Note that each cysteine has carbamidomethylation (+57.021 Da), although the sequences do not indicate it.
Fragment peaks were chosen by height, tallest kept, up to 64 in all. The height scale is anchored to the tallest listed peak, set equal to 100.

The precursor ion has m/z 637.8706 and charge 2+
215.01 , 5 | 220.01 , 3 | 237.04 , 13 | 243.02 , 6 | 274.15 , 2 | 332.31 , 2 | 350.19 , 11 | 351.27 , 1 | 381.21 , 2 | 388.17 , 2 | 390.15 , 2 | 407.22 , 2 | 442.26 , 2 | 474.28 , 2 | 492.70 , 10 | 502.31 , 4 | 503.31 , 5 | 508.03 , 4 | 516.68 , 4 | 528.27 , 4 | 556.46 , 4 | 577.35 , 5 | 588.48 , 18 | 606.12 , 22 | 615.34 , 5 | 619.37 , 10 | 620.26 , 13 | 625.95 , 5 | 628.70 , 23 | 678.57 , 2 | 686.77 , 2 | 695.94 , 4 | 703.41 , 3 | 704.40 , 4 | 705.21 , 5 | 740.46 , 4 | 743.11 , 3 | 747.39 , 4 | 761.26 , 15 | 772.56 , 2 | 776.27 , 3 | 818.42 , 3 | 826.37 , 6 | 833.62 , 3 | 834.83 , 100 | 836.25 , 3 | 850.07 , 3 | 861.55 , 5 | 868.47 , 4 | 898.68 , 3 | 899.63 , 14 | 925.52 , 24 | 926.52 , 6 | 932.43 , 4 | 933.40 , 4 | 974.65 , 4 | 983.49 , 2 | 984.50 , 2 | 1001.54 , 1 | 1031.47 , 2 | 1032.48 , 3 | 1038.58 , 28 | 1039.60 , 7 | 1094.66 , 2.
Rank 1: VHIGQVIM(+15.99)SIR(+6.02), probability 99%
Modifications: oxidation on M8 and a heavy SILAC label on R11 | Molecular formula: C49[13C]6H97N17O15S | Precursor error: -0.4 ppm | Explained intensity: 33% | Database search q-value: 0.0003 | Neutral mass: 1273.727 Da | Stretches of unproven order: V6-I7, S9-I10
Fragment ions:
215.01 , 5 none | 220.01 , 3 none | 237.04 , 13 b2 | 243.02 , 6 none | 274.15 , 2 none | 332.31 , 2 none | 350.19 , 11 b3 | 351.27 , 1 b3 M+1 | 381.21 , 2 y3 | 388.17 , 2 none | 390.15 , 2 none | 407.22 , 2 b4 | 442.26 , 2 none | 474.28 , 2 none | 492.70 , 10 none | 502.31 , 4 none | 503.31 , 5 none | 508.03 , 4 none | 516.68 , 4 none | 528.27 , 4 y4 | 556.46 , 4 none | 577.35 , 5 none | 588.48 , 18 y10 2+ | 606.12 , 22 none | 615.34 , 5 none | 619.37 , 10 none | 620.26 , 13 none | 625.95 , 5 none | 628.70 , 23 precursor-H2O 2+ | 678.57 , 2 none | 686.77 , 2 none | 695.94 , 4 none | 703.41 , 3 none | 704.40 , 4 none | 705.21 , 5 none | 740.46 , 4 y6 | 743.11 , 3 none | 747.39 , 4 b7 | 761.26 , 15 none | 772.56 , 2 none | 776.27 , 3 none | 818.42 , 3 none | 826.37 , 6 none | 833.62 , 3 none | 834.83 , 100 none | 836.25 , 3 none | 850.07 , 3 none | 861.55 , 5 none | 868.47 , 4 y7 | 898.68 , 3 none | 899.63 , 14 none | 925.52 , 24 y8 | 926.52 , 6 y8 M+1 | 932.43 , 4 none | 933.40 , 4 none | 974.65 , 4 none | 983.49 , 2 none | 984.50 , 2 none | 1001.54 , 1 none | 1031.47 , 2 none | 1032.48 , 3 none | 1038.58 , 28 y9 | 1039.60 , 7 y9 M+1 | 1094.66 , 2 b10.

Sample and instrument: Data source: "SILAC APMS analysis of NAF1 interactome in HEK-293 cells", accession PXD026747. This sample is of Homo sapiens origin. Conditions of this sample: strain: Flp-In T-REx 293; material: cells; time: 3 h induction. enzyme=trypsin. The measurements were made on LTQ Orbitrap Elite. Fragment masses are of low resolution, good to about 0.5 m/z.